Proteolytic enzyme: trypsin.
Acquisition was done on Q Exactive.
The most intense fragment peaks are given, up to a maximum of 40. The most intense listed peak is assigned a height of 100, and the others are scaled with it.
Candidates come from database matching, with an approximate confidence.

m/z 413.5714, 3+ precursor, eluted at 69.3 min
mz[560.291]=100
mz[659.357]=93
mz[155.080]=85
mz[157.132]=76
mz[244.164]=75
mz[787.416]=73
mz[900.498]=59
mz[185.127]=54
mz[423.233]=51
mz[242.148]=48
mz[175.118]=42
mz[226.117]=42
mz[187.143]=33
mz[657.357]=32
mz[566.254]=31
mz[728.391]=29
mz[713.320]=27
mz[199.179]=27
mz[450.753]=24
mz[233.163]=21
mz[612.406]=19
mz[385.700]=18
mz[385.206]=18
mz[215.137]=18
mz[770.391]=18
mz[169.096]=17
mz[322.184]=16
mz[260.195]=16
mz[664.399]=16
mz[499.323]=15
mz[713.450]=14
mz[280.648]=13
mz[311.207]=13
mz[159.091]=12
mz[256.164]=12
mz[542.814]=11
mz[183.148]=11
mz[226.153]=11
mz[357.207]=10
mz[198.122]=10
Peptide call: GPAILQVHTFR
Assignment confidence: 0.99
Molecular formula: C57H91N17O14; Calculated monoisotopic mass: 1237.6931 Da; Precursor mass error: -0.6 ppm; Measured neutral mass: 1237.692 Da; Peptide ends: one end was not made by the enzyme
Ion assignments: 175.118 = y1 | 322.184 = y2 | 423.233 = y3 | 560.291 = y4 | 280.648 = y4(2+) | 659.357 = y5 | 787.416 = y6 | 900.498 = y7 | 450.753 = y7(2+) | 542.814 = y9(2+) | 155.080 = b2 | 226.117 = b3 | 770.391 = y6-NH3 | 385.206 = y6-H2O(2+) | 385.700 = y6-NH3(2+) | 198.122 = a3 | 157.132 = internal AI-CO | 169.096 = internal PA | 185.127 = internal AI | 242.148 = internal LQ